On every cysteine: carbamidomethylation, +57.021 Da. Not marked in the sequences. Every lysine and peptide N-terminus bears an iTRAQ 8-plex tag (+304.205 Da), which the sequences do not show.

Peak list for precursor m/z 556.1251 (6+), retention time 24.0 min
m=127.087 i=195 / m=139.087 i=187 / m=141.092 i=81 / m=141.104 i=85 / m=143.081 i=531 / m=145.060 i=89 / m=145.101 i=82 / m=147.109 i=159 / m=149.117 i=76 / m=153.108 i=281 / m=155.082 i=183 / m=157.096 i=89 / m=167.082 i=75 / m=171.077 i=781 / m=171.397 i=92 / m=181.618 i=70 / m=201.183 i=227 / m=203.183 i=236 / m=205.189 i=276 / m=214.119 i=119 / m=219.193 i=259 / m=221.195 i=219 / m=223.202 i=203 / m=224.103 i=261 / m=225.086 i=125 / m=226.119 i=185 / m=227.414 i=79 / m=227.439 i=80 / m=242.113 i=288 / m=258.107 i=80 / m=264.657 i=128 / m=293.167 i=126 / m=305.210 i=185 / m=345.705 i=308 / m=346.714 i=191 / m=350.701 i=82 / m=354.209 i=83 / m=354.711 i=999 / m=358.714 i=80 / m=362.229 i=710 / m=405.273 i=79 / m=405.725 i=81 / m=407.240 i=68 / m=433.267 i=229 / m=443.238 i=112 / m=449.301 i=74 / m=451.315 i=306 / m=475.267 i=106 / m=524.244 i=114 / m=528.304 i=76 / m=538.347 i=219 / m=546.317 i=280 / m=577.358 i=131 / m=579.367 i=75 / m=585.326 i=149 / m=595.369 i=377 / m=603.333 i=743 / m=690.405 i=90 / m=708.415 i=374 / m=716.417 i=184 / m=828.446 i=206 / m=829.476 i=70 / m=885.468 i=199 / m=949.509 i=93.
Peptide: GPSGPQGPSGPP(ox)GP(ox)KGNSGEP(ox)GAP(ox)GSK
ID confidence: 10%
Runners-up: GPSGPQGP(ox)SGPP(ox)GPKGNSGEP(ox)GAP(ox)GSK (10%); GPSGPQGPSGP(ox)P(ox)GPKGNSGEP(ox)GAP(ox)GSK (10%); something unlisted (70%)
Localization is not certain.
Measured neutral mass: 3330.707 Da
Fragment matches under the best match: y1 +K = 451.315; y2 +S = 538.347; y3 +G = 595.369; y4 +P(ox) = 708.415; y4^2+ = 354.711; y7 +P(ox)GA = 949.509; y7^2+ = 475.267; b1 +G = 362.229; b3 +PS = 546.317; b4 +G = 603.333; b6 +PQ = 828.446; b7 +G = 885.468; y3-H2O = 577.358; y4-H2O = 690.405; y4-H2O^2+ = 345.705; b3-H2O = 528.304; b4-H2O = 585.326; internal-GP-CO = 127.087; internal-P(ox)G-CO = 143.081; internal-SG = 145.060; internal-GP = 155.082; internal-P(ox)G = 171.077; internal-PSG-H2O = 224.103; internal-PQ = 226.119; internal-PSG = 242.113; internal-P(ox)GS = 258.107; internal-PSGPQG = 524.244; internal-P(ox)GP(ox)K = 716.417; cleaved tag = 305.210

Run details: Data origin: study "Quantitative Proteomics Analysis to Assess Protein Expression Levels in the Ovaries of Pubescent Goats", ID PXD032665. This sample is of Capra hircus origin. Recorded for this sample: strain: Anhui white goat; material: ovary; itraq mix: prepubertal and pubertal ovaries. Peptides were generated by digestion with trypsin. The mass spectrometer used for acquisition was Q Exactive HF.